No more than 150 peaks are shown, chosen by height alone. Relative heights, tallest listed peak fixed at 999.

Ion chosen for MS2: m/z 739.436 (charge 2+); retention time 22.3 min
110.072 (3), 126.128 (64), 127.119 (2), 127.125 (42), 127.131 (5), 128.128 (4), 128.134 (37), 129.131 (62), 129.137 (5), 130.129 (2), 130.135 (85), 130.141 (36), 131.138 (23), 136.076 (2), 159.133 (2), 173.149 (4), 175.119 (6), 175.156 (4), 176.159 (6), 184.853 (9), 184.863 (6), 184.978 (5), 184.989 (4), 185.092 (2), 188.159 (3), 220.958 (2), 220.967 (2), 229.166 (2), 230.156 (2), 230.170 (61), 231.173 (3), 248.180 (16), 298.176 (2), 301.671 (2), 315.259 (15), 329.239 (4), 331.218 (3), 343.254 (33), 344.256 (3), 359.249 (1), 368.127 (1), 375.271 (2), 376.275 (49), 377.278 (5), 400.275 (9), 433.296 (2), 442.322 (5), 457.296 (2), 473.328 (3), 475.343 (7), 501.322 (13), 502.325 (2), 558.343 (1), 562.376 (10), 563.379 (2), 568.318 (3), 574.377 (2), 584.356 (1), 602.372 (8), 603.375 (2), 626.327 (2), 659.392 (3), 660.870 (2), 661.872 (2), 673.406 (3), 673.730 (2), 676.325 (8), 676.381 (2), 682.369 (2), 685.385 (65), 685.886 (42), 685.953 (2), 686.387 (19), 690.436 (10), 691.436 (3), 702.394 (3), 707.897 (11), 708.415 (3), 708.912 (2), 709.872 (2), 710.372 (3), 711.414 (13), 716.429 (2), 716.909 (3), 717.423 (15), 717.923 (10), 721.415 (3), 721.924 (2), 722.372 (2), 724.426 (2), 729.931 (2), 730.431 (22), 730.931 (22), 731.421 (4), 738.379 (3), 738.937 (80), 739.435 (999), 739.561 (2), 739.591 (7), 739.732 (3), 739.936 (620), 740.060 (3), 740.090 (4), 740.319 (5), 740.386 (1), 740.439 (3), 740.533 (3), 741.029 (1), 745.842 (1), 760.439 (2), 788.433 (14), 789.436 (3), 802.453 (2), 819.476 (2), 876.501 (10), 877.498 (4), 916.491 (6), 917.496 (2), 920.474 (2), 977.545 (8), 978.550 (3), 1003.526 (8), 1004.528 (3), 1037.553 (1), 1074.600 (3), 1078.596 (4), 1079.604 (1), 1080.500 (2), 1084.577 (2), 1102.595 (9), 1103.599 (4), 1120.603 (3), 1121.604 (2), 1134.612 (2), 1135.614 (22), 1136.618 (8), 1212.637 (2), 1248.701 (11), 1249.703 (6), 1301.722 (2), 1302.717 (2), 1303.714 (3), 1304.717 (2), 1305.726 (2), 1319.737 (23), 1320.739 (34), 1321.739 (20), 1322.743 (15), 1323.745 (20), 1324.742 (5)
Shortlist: {"(+229.16)-LGTTGEQSVK(+229.16)": "99%"}
Molecular formula: C58[13C]8H114N14[15N]2O21; Intensity explained: 59%; Bonds covered: 9 of 9; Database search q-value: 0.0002; Organism: Oceanidesulfovibrio marinus; Measured neutral mass: 1476.857 Da; Order not shown by the fragments: none
Peak identities: 126.13 reporter ion, 127.12 reporter ion, 127.13 reporter ion, 127.13 reporter ion, 128.13 reporter ion, 128.13 reporter ion, 129.13 reporter ion, 129.14 reporter ion, 130.13 reporter ion, 130.14 reporter ion, 130.14 reporter ion, 131.14 reporter ion, 230.17 tag ion, 231.17 tag ion iso1, 315.26 a1+, 343.25 b1+, 344.26 b1+ iso1, 359.25 y1-NH3+, 376.28 y1+, 377.28 y1+ iso1, 400.28 b2+, 473.33 a3+, 475.34 y2+, 501.32 b3+, 502.33 b3+ iso1, 562.38 y3+, 563.38 y3+ iso1, 574.38 a4+, 584.36 b4-H2O+, 602.37 b4+, 603.38 b4+ iso1, 659.39 b5+, 673.41 y4-NH3+, 690.44 y4+, 691.44 y4+ iso1, 730.43 parent-H2O++, 730.93 parent-H2O++ iso1, 739.44 parent++, 760.44 a6+, 788.43 b6+, 789.44 b6+ iso1, 802.45 y5-NH3+, 819.48 y5+, 876.50 y6+, 877.50 y6+ iso1, 916.49 b7+, 917.50 b7+ iso1, 977.55 y7+, 978.55 y7+ iso1, 1003.53 b8+, 1004.53 b8+ iso1, 1074.60 a9+, 1078.60 y8+, 1079.60 y8+ iso1, 1084.58 b9-H2O+, 1102.60 b9+, 1103.60 b9+ iso1, 1135.61 y9+, 1136.62 y9+ iso1

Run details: Sample organism: Oceanidesulfovibrio marinus. Sample conditions: run type: fraction series; strain: CS1; material: cells. Digested with trypsin. MS instrument: Q Exactive Plus | fragmentation: HCD.